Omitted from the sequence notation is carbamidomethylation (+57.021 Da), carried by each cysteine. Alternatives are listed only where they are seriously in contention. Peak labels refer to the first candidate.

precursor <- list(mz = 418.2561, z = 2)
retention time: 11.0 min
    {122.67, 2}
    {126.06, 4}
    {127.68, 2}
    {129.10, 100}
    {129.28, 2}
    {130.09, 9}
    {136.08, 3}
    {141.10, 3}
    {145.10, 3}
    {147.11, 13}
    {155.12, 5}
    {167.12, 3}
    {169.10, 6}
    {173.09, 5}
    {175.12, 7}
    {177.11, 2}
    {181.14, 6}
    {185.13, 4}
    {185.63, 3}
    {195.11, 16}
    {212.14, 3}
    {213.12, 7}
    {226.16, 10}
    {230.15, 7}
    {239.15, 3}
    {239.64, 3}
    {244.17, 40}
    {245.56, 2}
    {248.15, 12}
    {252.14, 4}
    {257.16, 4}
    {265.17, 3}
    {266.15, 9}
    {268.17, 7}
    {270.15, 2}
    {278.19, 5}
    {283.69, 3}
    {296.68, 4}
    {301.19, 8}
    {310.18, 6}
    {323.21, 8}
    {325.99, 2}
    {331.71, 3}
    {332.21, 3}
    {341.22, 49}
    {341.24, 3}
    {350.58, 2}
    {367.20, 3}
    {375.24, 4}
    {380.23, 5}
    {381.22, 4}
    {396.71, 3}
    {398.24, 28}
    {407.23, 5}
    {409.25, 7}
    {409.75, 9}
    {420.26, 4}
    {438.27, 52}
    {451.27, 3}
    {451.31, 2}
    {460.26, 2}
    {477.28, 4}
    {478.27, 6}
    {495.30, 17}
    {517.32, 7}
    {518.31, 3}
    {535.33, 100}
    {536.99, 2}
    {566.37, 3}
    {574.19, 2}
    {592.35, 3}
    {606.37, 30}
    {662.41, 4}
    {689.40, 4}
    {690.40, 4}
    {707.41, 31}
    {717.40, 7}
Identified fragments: {"y1 +K": 147.11, "y2 +P": 244.17, "y3 +P": 341.22, "y4 +P": 438.27, "y5 +P": 535.33, "y5²⁺": 268.17, "y6 +A": 606.37, "y7 +T": 707.41, "b2 +KT": 230.15, "b3 +A": 301.19, "b4 +P": 398.24, "b5 +P": 495.30, "b5²⁺": 248.15, "b6 +P": 592.35, "b6²⁺": 296.68, "b7 +P": 689.40, "y1-H2O": 129.10, "y1-NH3": 130.09, "y2-H2O": 226.16, "y3-H2O": 323.21, "y4-H2O": 420.26, "b2-H2O": 212.14, "b2-NH3": 213.12, "b4-H2O": 380.23, "b4-NH3": 381.22, "b5-H2O": 477.28, "b5-NH3": 478.27, "b5-H2O²⁺": 239.15, "b5-NH3²⁺": 239.64, "parent-H2O²⁺": 409.25, "parent-NH3²⁺": 409.75, "internal AP-CO": 141.10, "internal TA-CO": 145.10, "internal PP-CO": 167.12, "internal AP": 169.10, "internal TA": 173.09, "internal PP": 195.11, "internal TAP-H2O": 252.14, "internal APP": 266.15, "internal TAP": 270.15, "internal TAPP": 367.20}
Possible peptides:
1. KTAPPPPK (almost certain, 99%)
Mods: none | Molecular formula: C39H66N10O10 | Mass error: +1.6 ppm | Explained intensity: 83% | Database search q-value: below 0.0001 | Protein match: 60S ribosomal protein L4 (LOC113508986, A0A7E5X5U8) | Protein positions: 400-407 | Protein's organism: Trichoplusia ni | Precursor neutral mass: 834.498 Da | Order not shown by the fragments: none

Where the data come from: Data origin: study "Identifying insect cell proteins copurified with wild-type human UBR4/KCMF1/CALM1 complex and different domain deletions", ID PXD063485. The biological material was derived from Trichoplusia ni. Sample conditions: strain: High Five cells; material: purified recombinant human UBR4/KCMF1/CALM1 complex with copurified insect proteins; extract: HisTrap affinity and size-exclusion purification. For digestion, trypsin was used. Tandem mass spectra were obtained on Orbitrap Exploris 480 by means of HCD fragmentation.